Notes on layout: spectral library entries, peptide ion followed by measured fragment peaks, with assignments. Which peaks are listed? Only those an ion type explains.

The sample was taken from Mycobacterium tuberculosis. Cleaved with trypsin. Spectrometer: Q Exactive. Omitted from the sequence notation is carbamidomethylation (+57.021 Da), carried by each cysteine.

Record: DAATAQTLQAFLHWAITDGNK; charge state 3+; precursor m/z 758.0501
| 187.072 | 999 | "b2",
| 159.076 | 599 | "a2",
| 258.106 | 387 | "b3",
| 318.175 | 354 | "y3",
| 1041.498 | 254 | "y9",
| 341.144 | 245 | "b4-18",
| 904.459 | 236 | "y8",
| 173.091 | 235 | "internal AT",
| 534.248 | 207 | "y5",
| 301.149 | 188 | "y3-17",
| 718.364 | 177 | "y7",
| 412.179 | 161 | "b5-18",
| 647.337 | 155 | "y6",
| 230.113 | 138 | "a3",
| 359.158 | 138 | "b4",
| 145.098 | 138 | "internal AT-28",
| 187.143 | 113 | "internal TL-28",
| 1301.654 | 111 | "y11",
| 1372.700 | 108 | "y12",
| 155.081 | 105 | "internal AT-18",
| 1154.590 | 97 | "y10",
| 159.091 | 90 | "immonium W",
| 244.131 | 90 | "y2-17",
| 261.152 | 79 | "y2",
| 215.139 | 63 | "internal TL"
Probability correct: 99%

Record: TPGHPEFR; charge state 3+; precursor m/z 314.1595
| 110.072 | 999 | "immonium H",
| 548.280 | 643 | "y4",
| 322.187 | 293 | "y2",
| 175.118 | 210 | "y1",
| 158.092 | 147 | "y1-17",
| 292.139 | 126 | "internal PGH",
| 451.225 | 111 | "y3",
| 199.108 | 86 | "b2"
Probability correct: 99%

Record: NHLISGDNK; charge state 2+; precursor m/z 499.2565
| 252.111 | 999 | "b2",
| 235.083 | 770 | "b2-17",
| 129.103 | 682 | "y1-18",
| 365.196 | 638 | "b3",
| 261.157 | 499 | "y2",
| 110.072 | 385 | "immonium H",
| 633.318 | 264 | "y6",
| 147.113 | 237 | "y1",
| 746.403 | 223 | "y7",
| 520.239 | 219 | "y5"
Probability correct: 99%

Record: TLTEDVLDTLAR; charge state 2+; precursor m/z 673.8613
| 187.143 | 999 | "a2",
| 1132.597 | 367 | "y10",
| 688.391 | 297 | "y6",
| 460.291 | 290 | "y4",
| 175.118 | 273 | "y1",
| 215.139 | 272 | "b2",
| 902.477 | 260 | "y8",
| 1031.538 | 236 | "y9",
| 575.316 | 169 | "y5",
| 787.473 | 157 | "y7",
| 346.122 | 133 | "internal TED",
| 231.098 | 118 | "internal TE",
| 203.103 | 88 | "internal TE-28",
| 298.175 | 71 | "b3-18"
Probability correct: 99%